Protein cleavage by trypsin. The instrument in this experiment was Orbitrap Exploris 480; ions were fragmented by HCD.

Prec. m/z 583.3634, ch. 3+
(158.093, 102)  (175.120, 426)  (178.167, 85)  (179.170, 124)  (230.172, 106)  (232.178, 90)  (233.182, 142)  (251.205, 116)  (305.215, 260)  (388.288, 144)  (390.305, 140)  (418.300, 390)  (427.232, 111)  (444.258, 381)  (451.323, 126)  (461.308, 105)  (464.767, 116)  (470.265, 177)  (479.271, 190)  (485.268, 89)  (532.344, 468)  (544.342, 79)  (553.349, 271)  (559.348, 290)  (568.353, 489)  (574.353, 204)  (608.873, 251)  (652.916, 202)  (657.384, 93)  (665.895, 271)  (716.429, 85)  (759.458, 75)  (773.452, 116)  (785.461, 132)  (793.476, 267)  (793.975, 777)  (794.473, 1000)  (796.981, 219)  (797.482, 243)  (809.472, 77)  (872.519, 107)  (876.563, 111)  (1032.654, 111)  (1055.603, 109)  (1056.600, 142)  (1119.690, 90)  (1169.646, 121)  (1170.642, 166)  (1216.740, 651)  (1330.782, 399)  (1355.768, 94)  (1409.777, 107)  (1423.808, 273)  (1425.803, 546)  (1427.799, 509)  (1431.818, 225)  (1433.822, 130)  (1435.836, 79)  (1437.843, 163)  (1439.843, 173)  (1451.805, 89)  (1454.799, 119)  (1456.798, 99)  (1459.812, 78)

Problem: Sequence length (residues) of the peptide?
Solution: 11 residues long.

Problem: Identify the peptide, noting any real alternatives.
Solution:
#1 [TMTpro]-INPSGVK[TMTpro]PTAR: secure

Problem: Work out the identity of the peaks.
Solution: 158.093 y1-NH3 | 175.120 y1 | 305.215 intact tag | 390.305 a1 | 418.300 b1 | 427.232 y4-NH3 | 444.258 y4 | 532.344 b2 | 608.873 y9^2+ | 652.916 b7^2+ | 657.384 y10-NH3^2+ | 665.895 y10^2+ | 716.429 b4 | 773.452 b5 | 872.519 b6 | 876.563 y5 | 1032.654 y7 | 1119.690 y8 | 1216.740 y9 | 1330.782 y10

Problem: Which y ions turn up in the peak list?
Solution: y1, y4, y5, y7, y8, y9 and y10.